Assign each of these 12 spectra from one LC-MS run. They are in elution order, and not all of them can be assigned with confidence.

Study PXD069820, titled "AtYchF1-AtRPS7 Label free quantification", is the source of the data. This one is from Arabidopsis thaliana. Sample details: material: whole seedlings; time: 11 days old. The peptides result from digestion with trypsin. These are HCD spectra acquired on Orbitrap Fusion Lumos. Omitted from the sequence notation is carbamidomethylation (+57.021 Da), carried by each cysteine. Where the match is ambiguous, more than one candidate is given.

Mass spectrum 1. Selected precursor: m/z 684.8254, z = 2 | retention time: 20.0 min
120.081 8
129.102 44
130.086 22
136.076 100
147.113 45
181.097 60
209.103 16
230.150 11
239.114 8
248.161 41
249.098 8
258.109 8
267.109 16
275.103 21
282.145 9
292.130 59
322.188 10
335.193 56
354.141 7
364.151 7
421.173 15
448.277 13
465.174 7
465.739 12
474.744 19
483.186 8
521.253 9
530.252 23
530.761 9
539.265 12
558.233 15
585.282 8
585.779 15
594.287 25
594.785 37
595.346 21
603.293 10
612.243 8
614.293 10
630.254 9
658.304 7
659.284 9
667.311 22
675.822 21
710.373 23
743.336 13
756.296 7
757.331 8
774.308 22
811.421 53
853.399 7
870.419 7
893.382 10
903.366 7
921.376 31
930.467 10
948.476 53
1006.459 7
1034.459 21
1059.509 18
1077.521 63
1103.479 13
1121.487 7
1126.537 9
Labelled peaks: 147.113 is y1, 248.161 is y2, 335.193 is y3, 448.277 is y4, 595.346 is y5, 710.373 is y6, 811.421 is y7, 948.476 is y8, 474.744 is y8++, 1077.521 is y9, 539.265 is y9++, 603.293 is y10++, 292.130 is b2, 421.173 is b3, 558.233 is b4, 659.284 is b5, 774.308 is b6, 921.376 is b7, 1034.459 is b8, 1121.487 is b9, 129.102 is y1-H2O, 130.086 is y1-NH3, 230.150 is y2-H2O, 930.467 is y8-H2O, 465.739 is y8-H2O++, 1059.509 is y9-H2O, 594.287 is y10-H2O++, 594.785 is y10-NH3++, 275.103 is b2-NH3, 756.296 is b6-H2O, 903.366 is b7-H2O, 1103.479 is b9-H2O, 893.382 is a7, 1006.459 is a8, 675.822 is p-H2O++, 239.114 is int(HT), 249.098 is int(EH-H2O), 258.109 is int(QE), 267.109 is int(EH), 354.141 is int(HTD), 364.151 is int(TDF), 483.186 is int(EHTD), 120.081 is immonium F, 136.076 is immonium Y
Proposed sequence: YQEHTDFLSTK (confidence 99%)
Mass error: +0.4 ppm | Matched intensity: 79%

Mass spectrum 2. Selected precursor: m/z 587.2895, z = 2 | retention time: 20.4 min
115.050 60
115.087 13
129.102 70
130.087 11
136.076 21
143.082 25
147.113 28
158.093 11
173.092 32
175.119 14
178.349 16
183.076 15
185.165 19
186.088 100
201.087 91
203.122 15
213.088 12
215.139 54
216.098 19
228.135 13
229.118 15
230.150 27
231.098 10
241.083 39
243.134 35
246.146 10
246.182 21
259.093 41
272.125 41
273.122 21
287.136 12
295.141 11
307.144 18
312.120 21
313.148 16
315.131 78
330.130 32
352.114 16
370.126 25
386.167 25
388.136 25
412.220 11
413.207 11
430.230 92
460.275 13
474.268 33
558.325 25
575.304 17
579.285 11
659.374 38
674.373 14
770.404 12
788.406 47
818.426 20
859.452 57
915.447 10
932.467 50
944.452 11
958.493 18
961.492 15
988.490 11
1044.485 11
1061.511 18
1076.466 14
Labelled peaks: 246.146 is y2, 430.230 is y4, 558.325 is y5, 659.374 is y6, 859.452 is y8, 988.490 is y9, 115.050 is b1, 186.088 is b2, 315.131 is b3, 386.167 is b4, 228.135 is y2-H2O, 229.118 is y2-NH3, 412.220 is y4-H2O, 413.207 is y4-NH3, 770.404 is y7-H2O, 158.093 is a2, 287.136 is a3, 272.125 is int(AEA), 295.141 is int(PSQ-H2O), 312.120 is int(EAE-H2O), 313.148 is int(PSQ), 330.130 is int(EAE)
Proposed sequence: (+43.01)-AAEAETKPSQV (confidence 90%)
Mass error: -2.5 ppm | Matched intensity: 40%

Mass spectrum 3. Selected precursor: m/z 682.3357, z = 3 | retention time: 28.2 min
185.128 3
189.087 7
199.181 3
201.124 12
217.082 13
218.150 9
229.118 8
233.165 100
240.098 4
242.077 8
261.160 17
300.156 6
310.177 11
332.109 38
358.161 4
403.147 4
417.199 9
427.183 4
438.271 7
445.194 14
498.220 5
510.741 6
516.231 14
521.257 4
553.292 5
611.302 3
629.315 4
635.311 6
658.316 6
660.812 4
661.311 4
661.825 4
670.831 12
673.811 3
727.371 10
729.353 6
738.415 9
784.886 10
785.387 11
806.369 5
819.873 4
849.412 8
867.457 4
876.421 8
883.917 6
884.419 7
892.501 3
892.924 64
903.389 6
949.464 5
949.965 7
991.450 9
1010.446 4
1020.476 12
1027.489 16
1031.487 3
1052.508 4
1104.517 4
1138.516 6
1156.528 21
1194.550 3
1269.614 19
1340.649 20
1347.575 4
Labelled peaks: 635.311 is y5, 729.353 is y12++, 1138.516 is b10, 661.825 is b12++, 949.464 is y17-NH3++, 949.965 is y17-NH3++ isotope
Proposed sequence: EGELASYMTRLASMESIR picked at isotope +1 (confidence 35%); none of these (confidence 65%)

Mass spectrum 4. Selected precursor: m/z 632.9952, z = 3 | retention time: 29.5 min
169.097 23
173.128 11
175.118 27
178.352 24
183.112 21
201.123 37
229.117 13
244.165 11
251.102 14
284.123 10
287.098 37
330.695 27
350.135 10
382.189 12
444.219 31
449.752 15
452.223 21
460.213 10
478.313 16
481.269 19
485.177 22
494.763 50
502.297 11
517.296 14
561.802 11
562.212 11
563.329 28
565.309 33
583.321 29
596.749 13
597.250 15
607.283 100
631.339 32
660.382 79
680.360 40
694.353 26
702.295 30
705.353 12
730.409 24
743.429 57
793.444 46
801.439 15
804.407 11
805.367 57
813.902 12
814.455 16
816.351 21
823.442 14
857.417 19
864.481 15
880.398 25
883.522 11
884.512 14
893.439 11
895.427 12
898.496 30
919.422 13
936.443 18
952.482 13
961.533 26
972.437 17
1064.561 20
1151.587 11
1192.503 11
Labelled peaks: 517.296 is y5, 680.360 is y6, 793.444 is y7, 864.481 is y8, 961.533 is y9, 481.269 is y9++, 936.443 is b7, 201.123 is y2-NH3, 284.123 is b2-NH3, 805.367 is b6-NH3, 919.422 is b7-NH3, 460.213 is b7-NH3++, 350.135 is int(YGE)
Proposed sequence: (+43.01)-KEKYETNPALYGELAK (confidence 20%); K(+43.01)EKYETNPALYGELAK (confidence 10%); none of these (confidence 70%)

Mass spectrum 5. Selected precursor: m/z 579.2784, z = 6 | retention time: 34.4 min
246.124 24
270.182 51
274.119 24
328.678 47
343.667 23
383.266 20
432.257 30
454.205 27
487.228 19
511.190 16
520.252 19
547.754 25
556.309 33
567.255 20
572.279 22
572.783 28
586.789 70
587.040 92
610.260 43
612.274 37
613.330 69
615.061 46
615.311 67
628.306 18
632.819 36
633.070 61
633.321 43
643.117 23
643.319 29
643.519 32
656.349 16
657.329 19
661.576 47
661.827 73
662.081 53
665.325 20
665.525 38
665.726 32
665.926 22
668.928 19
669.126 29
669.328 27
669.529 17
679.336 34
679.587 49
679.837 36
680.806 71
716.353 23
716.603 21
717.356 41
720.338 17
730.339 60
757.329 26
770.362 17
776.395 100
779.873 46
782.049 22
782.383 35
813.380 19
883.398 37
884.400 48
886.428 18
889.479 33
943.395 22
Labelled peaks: 432.257 is y4, 656.349 is y6, 328.678 is y6++, 547.754 is y10++, 612.274 is y11++, 680.806 is y12++, 454.205 is y12+++, 730.339 is y13++, 487.228 is y13+++, 779.873 is y14++, 520.252 is y14+++, 886.428 is y16++, 717.356 is y19+++, 782.049 is y21+++, 511.190 is b4, 610.260 is b5, 757.329 is b6, 943.395 is b8, 782.383 is y21+++ isotope
Proposed sequence: (+43.01)-SENHVFADAIGHHIQNVVVHEGEHDSHGSIR (confidence 30%); none of these (confidence 70%)

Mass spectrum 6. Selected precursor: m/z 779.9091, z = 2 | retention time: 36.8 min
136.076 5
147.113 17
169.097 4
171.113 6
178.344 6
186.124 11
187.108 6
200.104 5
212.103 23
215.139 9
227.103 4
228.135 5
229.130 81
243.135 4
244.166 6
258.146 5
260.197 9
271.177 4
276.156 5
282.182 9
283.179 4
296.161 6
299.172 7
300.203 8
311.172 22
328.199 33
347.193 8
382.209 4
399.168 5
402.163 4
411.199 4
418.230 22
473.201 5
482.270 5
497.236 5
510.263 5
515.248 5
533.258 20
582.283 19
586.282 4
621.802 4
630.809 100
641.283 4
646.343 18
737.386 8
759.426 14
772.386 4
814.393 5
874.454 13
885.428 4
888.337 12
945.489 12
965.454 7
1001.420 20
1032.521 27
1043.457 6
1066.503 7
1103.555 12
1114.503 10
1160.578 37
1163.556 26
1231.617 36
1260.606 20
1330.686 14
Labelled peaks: 147.113 is y1, 276.156 is y2, 347.193 is y3, 418.230 is y4, 533.258 is y5, 646.343 is y6, 759.426 is y7, 874.454 is y8, 945.489 is y9, 1032.521 is y10, 1103.555 is y11, 1160.578 is y12, 1231.617 is y13, 1330.686 is y14, 229.130 is b2, 328.199 is b3, 258.146 is y2-H2O, 515.248 is y5-H2O, 212.103 is b2-NH3, 311.172 is b3-NH3, 382.209 is b4-NH3, 510.263 is b6-NH3, 300.203 is a3, 171.113 is int(VA), 200.104 is int(AGA), 228.135 is int(VAG), 271.177 is int(K(+43.01)V), 299.172 is int(VAGA)
Proposed sequence: GK(+43.01)VAGASADILDAAEK (confidence 85%); none of these (confidence 15%)
Mass error: +2.4 ppm | Matched intensity: 56%

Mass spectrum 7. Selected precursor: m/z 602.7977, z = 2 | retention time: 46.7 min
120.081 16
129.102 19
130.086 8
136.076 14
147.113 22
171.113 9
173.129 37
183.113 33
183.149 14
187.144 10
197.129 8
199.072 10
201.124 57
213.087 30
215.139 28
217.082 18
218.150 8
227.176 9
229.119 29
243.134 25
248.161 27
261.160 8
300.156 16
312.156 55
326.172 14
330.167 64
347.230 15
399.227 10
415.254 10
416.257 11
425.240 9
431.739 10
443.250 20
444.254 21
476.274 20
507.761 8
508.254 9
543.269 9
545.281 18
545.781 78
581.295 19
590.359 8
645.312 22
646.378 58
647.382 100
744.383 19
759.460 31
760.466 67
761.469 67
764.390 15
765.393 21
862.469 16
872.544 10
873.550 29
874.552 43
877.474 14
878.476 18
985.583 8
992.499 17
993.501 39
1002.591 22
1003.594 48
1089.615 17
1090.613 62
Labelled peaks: 508.254 is y4, 645.312 is y5, 744.383 is y6, 507.761 is y9++, 120.081 is immonium F
Proposed sequence: (+43.01)-FGNVVHFGER (confidence 30%); none of these (confidence 70%)

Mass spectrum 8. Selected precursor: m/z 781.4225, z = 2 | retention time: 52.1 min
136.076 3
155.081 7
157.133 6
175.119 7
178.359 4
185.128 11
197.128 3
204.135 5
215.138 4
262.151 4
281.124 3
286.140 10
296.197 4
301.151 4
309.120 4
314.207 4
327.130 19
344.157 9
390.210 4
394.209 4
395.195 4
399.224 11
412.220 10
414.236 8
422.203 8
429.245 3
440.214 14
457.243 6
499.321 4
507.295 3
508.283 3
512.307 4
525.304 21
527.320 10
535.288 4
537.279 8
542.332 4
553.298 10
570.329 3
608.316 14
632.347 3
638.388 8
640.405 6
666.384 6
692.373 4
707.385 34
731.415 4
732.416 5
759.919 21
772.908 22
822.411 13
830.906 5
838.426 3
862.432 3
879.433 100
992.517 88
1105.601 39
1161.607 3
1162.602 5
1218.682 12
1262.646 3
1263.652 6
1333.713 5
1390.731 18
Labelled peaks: 175.119 is y1, 262.151 is y2, 390.210 is y3, 537.279 is y4, 608.316 is y5, 707.385 is y6, 822.411 is y7, 879.433 is y8, 992.517 is y9, 1105.601 is y10, 1218.682 is y11, 1333.713 is y12, 1390.731 is y13, 344.157 is b3, 457.243 is b4, 570.329 is b5, 327.130 is b3-NH3, 666.384 is b6-NH3, 838.426 is b8-NH3, 429.245 is a4, 542.332 is a5, 772.908 is p-NH3++, 286.140 is int(GDL), 399.224 is int(GDLL)
Proposed sequence: (+43.01)-KGDLLLGDVAFQSR (confidence 60%); K(+43.01)GDLLLGDVAFQSR (confidence 30%)

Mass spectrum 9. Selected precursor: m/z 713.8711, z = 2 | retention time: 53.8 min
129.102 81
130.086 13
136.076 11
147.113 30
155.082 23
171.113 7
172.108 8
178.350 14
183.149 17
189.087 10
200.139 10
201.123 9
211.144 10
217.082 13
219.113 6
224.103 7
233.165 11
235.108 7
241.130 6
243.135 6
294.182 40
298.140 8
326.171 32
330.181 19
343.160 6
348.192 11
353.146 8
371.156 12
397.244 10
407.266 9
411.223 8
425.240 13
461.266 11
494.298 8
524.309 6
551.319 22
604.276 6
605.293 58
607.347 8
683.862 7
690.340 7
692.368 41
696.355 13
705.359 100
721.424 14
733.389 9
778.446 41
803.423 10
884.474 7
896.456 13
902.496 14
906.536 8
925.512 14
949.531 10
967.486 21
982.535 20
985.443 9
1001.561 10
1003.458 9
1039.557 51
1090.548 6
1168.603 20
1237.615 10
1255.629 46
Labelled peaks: 147.113 is y1, 294.182 is y2, 407.266 is y3, 494.298 is y4, 551.319 is y5, 721.424 is y7, 778.446 is y8, 925.512 is y9, 982.535 is y10, 1039.557 is y11, 1168.603 is y12, 1255.629 is y13, 172.108 is b1, 129.102 is y1-H2O, 130.086 is y1-NH3, 1237.615 is y13-H2O, 241.130 is b2-H2O, 371.156 is b3-NH3, 1003.458 is b11-NH3, 705.359 is p-NH3++, 171.113 is int(GL), 189.087 is int(SE-CO), 201.123 is int(SL), 217.082 is int(SE), 330.181 is int(SLF-H2O), 348.192 is int(SLF)
Proposed sequence: (+43.01)-KSEGGFGGLGSLFK (confidence 80%); K(+43.01)SEGGFGGLGSLFK (confidence 5%)

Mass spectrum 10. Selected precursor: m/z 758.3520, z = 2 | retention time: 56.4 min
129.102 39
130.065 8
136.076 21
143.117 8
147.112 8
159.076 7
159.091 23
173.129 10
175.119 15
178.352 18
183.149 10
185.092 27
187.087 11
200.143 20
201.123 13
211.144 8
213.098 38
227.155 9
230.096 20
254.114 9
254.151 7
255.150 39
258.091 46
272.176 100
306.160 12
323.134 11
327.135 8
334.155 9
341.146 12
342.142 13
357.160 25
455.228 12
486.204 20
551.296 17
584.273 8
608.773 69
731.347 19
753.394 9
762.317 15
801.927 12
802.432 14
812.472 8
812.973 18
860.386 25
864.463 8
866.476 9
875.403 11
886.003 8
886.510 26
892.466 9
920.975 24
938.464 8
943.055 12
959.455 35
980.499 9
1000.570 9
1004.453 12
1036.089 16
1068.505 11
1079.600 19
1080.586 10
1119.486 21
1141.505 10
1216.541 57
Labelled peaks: 213.098 is y2, 342.142 is y3, 455.228 is y4, 584.273 is y5, 731.347 is y6, 860.386 is y7, 959.455 is y8, 1119.486 is y9, 1216.541 is y10, 608.773 is y10++, 272.176 is a2, 357.160 is int(PCV), 486.204 is int(PCVE), 762.317 is int(PCVEFE), 159.091 is immonium W
Proposed sequence: WIPCVEFELEHG (confidence 99%)
Mass error: +2.0 ppm | Matched intensity: 41%

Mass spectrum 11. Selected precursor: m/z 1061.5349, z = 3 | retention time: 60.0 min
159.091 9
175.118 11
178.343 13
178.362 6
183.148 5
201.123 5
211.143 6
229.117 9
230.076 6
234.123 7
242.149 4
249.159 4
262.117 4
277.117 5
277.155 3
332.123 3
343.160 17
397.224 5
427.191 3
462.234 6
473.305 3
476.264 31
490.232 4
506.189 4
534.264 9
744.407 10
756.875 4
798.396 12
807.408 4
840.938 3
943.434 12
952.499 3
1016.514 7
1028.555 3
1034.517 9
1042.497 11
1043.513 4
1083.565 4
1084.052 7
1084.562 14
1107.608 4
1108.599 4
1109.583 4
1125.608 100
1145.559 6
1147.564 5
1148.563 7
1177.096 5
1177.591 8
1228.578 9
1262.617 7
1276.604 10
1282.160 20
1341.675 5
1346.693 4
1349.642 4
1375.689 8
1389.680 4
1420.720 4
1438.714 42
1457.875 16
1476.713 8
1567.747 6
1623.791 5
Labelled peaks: 175.118 is y1, 476.264 is y4, 1028.555 is y9, 1125.608 is y10, 1034.517 is y18++, 1084.052 is y19++, 1177.096 is y20++, 1282.160 is y22++, 229.117 is b2, 343.160 is b3, 490.232 is b4, 201.123 is a2, 462.234 is a4, 183.148 is int(PL-CO), 211.143 is int(PL), 230.076 is int(DN), 234.123 is int(NF-CO), 262.117 is int(NF), 277.117 is int(FE), 397.224 is int(PLW), 506.189 is int(DNFE), 159.091 is immonium W, 1084.562 is y19++ isotope, 1177.591 is y20++ isotope
Proposed sequence: IDNFEPLWVSTAERPWDPPLVQDGMIR picked at isotope +1 (confidence 90%)
Matched intensity: 51%

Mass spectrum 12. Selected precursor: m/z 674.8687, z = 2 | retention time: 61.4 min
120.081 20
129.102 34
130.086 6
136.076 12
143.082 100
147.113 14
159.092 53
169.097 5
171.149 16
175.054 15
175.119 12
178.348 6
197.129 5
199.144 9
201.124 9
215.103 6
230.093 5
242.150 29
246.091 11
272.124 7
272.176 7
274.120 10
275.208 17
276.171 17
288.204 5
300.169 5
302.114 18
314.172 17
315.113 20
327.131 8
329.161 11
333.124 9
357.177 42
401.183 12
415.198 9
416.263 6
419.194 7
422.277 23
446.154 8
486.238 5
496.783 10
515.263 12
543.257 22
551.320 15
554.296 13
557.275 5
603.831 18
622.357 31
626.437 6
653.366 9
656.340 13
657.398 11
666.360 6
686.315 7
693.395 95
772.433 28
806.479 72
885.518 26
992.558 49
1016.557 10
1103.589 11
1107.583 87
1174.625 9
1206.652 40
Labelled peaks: 147.113 is y1, 275.208 is y2, 422.277 is y3, 551.320 is y4, 622.357 is y5, 693.395 is y6, 806.479 is y7, 992.558 is y8, 496.783 is y8++, 1107.583 is y9, 554.296 is y9++, 1206.652 is y10, 603.831 is y10++, 143.082 is b1, 242.150 is b2, 357.177 is b3, 543.257 is b4, 656.340 is b5, 129.102 is y1-H2O, 130.086 is y1-NH3, 515.263 is a4, 666.360 is p-NH3++, 215.103 is int(VD), 272.124 is int(AAE), 272.176 is int(WL-CO), 274.120 is int(DW-CO), 276.171 is int(FK), 300.169 is int(WL), 302.114 is int(DW), 401.183 is int(VDW), 415.198 is int(DWL), 419.194 is int(AAEF), 486.238 is int(DWLA), 120.081 is immonium F, 159.092 is immonium W
Proposed sequence: (+43.01)-VVDWLAAEFKK (confidence 90%)
Mass error: +3.1 ppm | Matched intensity: 75%